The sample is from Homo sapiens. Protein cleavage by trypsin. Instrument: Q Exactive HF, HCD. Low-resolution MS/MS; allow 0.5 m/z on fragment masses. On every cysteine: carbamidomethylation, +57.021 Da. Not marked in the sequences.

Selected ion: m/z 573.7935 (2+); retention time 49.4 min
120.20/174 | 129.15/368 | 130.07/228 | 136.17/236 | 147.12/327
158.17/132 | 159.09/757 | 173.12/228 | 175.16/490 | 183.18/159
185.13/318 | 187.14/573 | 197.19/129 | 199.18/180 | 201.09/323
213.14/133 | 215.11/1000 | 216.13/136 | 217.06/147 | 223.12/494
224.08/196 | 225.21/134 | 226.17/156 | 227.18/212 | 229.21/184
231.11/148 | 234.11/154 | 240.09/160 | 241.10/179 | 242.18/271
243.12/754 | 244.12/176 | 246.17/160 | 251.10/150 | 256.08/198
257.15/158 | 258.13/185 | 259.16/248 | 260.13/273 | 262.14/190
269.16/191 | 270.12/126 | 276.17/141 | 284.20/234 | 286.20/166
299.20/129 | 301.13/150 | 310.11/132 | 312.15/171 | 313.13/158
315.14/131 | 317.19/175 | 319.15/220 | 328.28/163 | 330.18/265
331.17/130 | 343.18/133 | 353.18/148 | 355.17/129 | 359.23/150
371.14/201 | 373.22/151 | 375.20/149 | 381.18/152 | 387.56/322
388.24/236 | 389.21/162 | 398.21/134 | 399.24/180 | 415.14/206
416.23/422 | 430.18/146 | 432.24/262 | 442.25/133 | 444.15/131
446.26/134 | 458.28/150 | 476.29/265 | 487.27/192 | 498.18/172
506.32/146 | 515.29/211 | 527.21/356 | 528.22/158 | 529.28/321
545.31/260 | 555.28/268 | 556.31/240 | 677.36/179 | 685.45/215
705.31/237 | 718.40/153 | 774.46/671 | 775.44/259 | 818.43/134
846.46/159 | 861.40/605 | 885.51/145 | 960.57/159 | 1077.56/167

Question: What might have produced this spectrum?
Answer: DAVGVCLLGDK (confidence 99%)

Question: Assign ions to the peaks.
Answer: 159.09 is a2 | 861.40 is y8 | 187.14 is b2 | 129.15 is y1-H2O | 147.12 is y1 | 432.24 is y4 | 545.31 is y5 | 705.31 is y6 | 319.15 is y3 | 262.14 is y2 | 258.13 is a3 | 286.20 is b3 | 960.57 is y9 | 301.13 is y3-H2O | 353.18 is y6++ | 885.51 is b9 | 442.25 is b5 | 343.18 is b4 | 315.14 is a4

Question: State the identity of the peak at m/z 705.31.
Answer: Ion: y6. m/z: 705.31. Corresponds to the last 6 residues (CLLGDK), charge 1+.